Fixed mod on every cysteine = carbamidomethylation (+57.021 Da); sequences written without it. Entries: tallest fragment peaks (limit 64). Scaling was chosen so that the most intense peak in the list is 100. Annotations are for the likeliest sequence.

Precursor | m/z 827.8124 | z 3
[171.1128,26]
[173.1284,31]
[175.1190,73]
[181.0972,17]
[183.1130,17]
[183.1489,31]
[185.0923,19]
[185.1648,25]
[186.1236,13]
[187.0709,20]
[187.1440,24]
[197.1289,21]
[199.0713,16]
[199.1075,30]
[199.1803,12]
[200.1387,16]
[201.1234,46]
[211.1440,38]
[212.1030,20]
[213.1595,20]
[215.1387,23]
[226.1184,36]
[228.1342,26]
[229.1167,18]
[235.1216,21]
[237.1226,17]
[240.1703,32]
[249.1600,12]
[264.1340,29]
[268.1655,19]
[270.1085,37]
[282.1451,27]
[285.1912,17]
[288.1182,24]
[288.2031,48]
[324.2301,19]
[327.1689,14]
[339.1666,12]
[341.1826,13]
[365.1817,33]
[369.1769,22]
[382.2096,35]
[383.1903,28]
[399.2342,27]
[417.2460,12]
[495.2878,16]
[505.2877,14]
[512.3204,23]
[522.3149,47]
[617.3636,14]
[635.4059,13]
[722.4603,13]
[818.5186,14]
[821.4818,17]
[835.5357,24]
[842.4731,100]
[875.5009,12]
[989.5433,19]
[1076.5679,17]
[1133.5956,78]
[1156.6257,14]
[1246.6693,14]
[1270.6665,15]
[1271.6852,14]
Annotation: [(175.1190, "y1 +R"), (288.2031, "y2 +L"), (417.2460, "y3 +E"), (617.3636, "y5 +TV"), (842.4731, "y7 +PQ"), (989.5433, "y8 +F"), (1076.5679, "y9 +S"), (1133.5956, "y10 +G"), (1246.6693, "y11 +I"), (285.1912, "b2 +K(carb)L"), (399.2342, "b3 +N"), (512.3204, "b4 +L"), (722.4603, "b6 +PI"), (835.5357, "b7 +L"), (268.1655, "b2-NH3"), (382.2096, "b3-NH3"), (495.2878, "b4-NH3"), (818.5186, "b7-NH3"), (324.2301, "internal-LPI"), (327.1689, "internal-PQT")]
Possible peptides:
* K(carb)LNLPILPTTTIGSFPQTVELR - highly likely
Chemical formula: C113H189N29O33 | Monoisotopic mass: 2480.4003 Da | Cleavages seen: 14 of 21

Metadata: Digestion protease: trypsin. The data were collected using HCD fragmentation.